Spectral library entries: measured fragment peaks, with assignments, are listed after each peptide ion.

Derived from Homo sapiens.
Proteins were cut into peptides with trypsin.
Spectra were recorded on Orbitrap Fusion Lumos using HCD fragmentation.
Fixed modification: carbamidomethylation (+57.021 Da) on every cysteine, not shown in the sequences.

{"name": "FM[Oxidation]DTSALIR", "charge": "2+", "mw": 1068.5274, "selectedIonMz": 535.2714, "msms": [[110.071, 2], [120.081, 30, "immonium F"], [127.087, 2], [129.102, 4], [136.076, 7], [143.118, 2], [147.113, 2], [155.082, 2], [157.097, 1], [171.077, 2], [175.119, 11, "y1"], [185.092, 1], [201.124, 1], [203.118, 10], [214.086, 50], [215.139, 2], [217.082, 1, "internal DT"], [231.113, 9, "b2-CH4SO"], [260.197, 1], [262.119, 2], [263.070, 4, "internal M[Oxidation]D"], [268.130, 2], [278.085, 2], [288.204, 5, "y2"], [295.112, 18, "b2"], [299.062, 4], [333.193, 3], [346.140, 2, "b3-CH4SO"], [361.187, 2], [401.288, 4, "y3"], [410.139, 7, "b3"], [420.734, 1], [422.204, 2], [429.738, 6, "y8-CH4SO++"], [438.199, 2], [438.235, 1], [444.261, 4], [452.733, 3, "y8-H2O++"], [461.738, 9, "y8++"], [470.743, 2], [471.301, 3], [472.325, 7, "y4"], [474.231, 3], [493.177, 1, "b4-H2O"], [494.267, 3], [503.108, 2], [503.273, 28, "parent-CH4SO++"], [507.256, 3], [507.294, 2], [521.770, 2], [526.266, 6, "parent-H2O++"], [559.357, 18, "y5"], [642.393, 1, "y6-H2O"], [660.404, 24, "y6"], [706.342, 2], [757.421, 6, "y7-H2O"], [775.431, 100, "y7"], [828.425, 1], [858.468, 6, "y8-CH4SO"], [879.437, 2], [885.444, 3], [922.467, 12, "y8"], [972.475, 3], [979.489, 3]]}
Estimated confidence: 99%

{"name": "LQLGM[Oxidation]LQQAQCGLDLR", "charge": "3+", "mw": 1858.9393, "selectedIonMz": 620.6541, "msms": [[173.128, 6], [175.119, 13, "y1"], [183.055, 36], [200.103, 10, "internal QA"], [201.123, 6], [215.139, 6], [225.123, 11, "b2-NH3"], [240.098, 5], [242.150, 48, "b2"], [257.125, 5, "internal QQ"], [268.145, 5], [280.149, 5], [288.203, 69, "y2"], [296.140, 9], [311.135, 6], [318.148, 12, "internal LGM[Oxidation]"], [322.151, 5], [336.691, 6], [345.205, 9], [355.234, 9, "b3"], [367.187, 9, "y6++"], [400.721, 12], [403.232, 16, "y3"], [409.256, 6], [422.211, 8, "y7-H2O++"], [429.181, 7], [437.251, 25], [446.209, 7, "internal QLGM[Oxidation]"], [464.750, 16], [500.270, 7], [516.316, 7, "y4"], [521.759, 8, "y9-H2O++"], [542.265, 7, "b5-NH3"], [553.277, 15], [559.292, 41, "b5"], [573.336, 57, "y5"], [586.361, 5], [593.341, 5], [603.325, 15], [644.381, 5, "a6"], [670.330, 5], [672.375, 17, "b6"], [687.350, 9], [689.403, 8], [716.341, 8, "y6-NH3"], [733.367, 100, "y6"], [758.388, 6], [800.434, 24, "b7"], [807.376, 6], [809.406, 18], [843.412, 6, "y7-H2O"], [844.401, 21, "y7-NH3"], [861.426, 60, "y7"], [897.426, 6], [911.466, 5, "b8-NH3"], [922.489, 33], [928.492, 10, "b8"], [932.462, 50, "y8"], [999.529, 8, "b9"], [1043.497, 12, "y9-NH3"], [1060.520, 28, "y9"], [1105.539, 8], [1171.552, 5, "y10-NH3"], [1188.582, 5, "y10"]]}
Estimated confidence: 99%

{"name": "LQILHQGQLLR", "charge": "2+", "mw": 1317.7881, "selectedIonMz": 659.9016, "msms": [[120.081, 30], [127.087, 7], [129.102, 18], [130.086, 6], [131.118, 9], [136.076, 25], [143.118, 12], [147.113, 17], [155.082, 12], [171.076, 23], [173.129, 10], [175.119, 33, "y1"], [177.102, 8], [178.222, 7], [187.071, 9], [201.124, 11], [215.139, 8], [217.118, 11], [225.123, 9, "b2-NH3"], [226.119, 7], [232.141, 26], [242.150, 63, "b2"], [244.093, 6], [260.197, 7], [268.129, 6], [274.122, 7], [284.161, 6], [288.204, 6, "y2"], [299.090, 7], [331.144, 41], [333.214, 8], [353.183, 6], [355.234, 30, "b3"], [416.233, 26], [426.246, 22, "y7++"], [444.227, 29], [444.260, 9], [482.789, 10, "y8++"], [489.718, 43], [512.240, 7], [539.330, 21, "y9++"], [540.233, 10], [574.753, 100], [586.368, 17, "y5"], [594.848, 13, "y10-NH3++"], [599.352, 7], [603.360, 9, "y10++"], [605.379, 8, "b5"], [628.327, 7], [637.330, 28], [642.320, 7], [643.337, 7], [651.391, 7, "parent-NH3++"], [714.426, 32, "y6"], [733.434, 7, "b6"], [837.400, 12], [851.484, 65, "y7"], [881.377, 13], [964.568, 43, "y8"], [1011.492, 10], [1035.451, 7], [1076.490, 10], [1077.653, 35, "y9"], [1148.496, 12]]}
Estimated confidence: 99%

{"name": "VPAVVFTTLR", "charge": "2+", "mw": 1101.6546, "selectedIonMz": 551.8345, "msms": [[110.071, 7], [120.081, 26, "immonium F"], [127.087, 6], [129.102, 8], [130.086, 4], [136.076, 20], [141.066, 3], [141.102, 10, "internal PA-CO"], [143.118, 5, "internal AV-CO"], [147.113, 9], [155.082, 6], [159.077, 4], [169.097, 24, "internal PA"], [169.134, 19, "a2"], [171.113, 5, "internal AV"], [173.092, 5], [173.128, 9], [175.086, 4], [175.119, 11, "y1"], [185.092, 4], [187.071, 4], [187.144, 7, "internal TL-CO"], [197.128, 20, "b2"], [201.123, 8], [203.093, 4], [212.103, 4], [215.139, 6, "internal TL"], [226.119, 3], [242.096, 4], [249.160, 4], [268.166, 47, "b3"], [288.203, 5, "y2"], [311.172, 4], [339.239, 18, "a4"], [367.198, 3], [367.234, 31, "b4"], [389.251, 6, "y3"], [413.716, 4], [436.254, 4], [438.308, 3, "a5"], [445.715, 9], [466.302, 6, "b5"], [474.226, 5], [490.299, 16, "y4"], [501.745, 4], [502.301, 100, "y9++"], [514.302, 4, "internal PAVVF"], [519.263, 10], [522.752, 4], [523.292, 4], [533.744, 8], [535.252, 5], [603.289, 6], [616.339, 4], [637.367, 53, "y5"], [646.331, 5], [736.435, 75, "y6"], [774.450, 18], [827.508, 3], [835.503, 48, "y7"], [883.443, 4], [906.540, 65, "y8"], [947.442, 6], [1003.592, 19, "y9"]]}
Estimated confidence: 99%

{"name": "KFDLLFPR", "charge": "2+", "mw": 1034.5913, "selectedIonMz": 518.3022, "msms": [[110.071, 12], [120.081, 30, "immonium F"], [129.102, 83], [136.076, 23], [143.118, 9], [147.113, 6], [149.045, 5], [155.081, 4], [159.113, 7], [166.086, 5], [169.133, 14], [171.076, 6], [171.113, 4], [173.128, 11], [175.119, 8, "y1"], [181.097, 5], [187.144, 4], [193.097, 5], [197.128, 11], [199.108, 4], [201.123, 7], [231.149, 10], [235.108, 5], [242.150, 4], [249.090, 9], [254.150, 5], [255.145, 9, "y2-NH3"], [259.144, 5, "b2-NH3"], [260.197, 4], [272.172, 12, "y2"], [276.171, 11, "b2"], [281.051, 8], [299.062, 25], [329.182, 8], [337.151, 4], [348.158, 8], [374.171, 6, "b3-NH3"], [391.198, 9, "b3"], [415.037, 11], [419.193, 6], [419.240, 19, "y3"], [433.741, 7], [481.277, 8], [490.267, 5], [509.790, 38, "parent-NH3++"], [524.308, 8], [532.324, 24, "y4"], [555.361, 6], [623.376, 12], [635.349, 5], [645.408, 36, "y5"], [690.357, 5], [691.358, 6], [708.401, 4], [736.458, 5], [760.435, 79, "y6"], [837.425, 5], [838.428, 27], [848.399, 7], [868.422, 5], [907.503, 100, "y7"], [917.488, 6], [923.413, 6], [937.495, 6]]}
Estimated confidence: 99%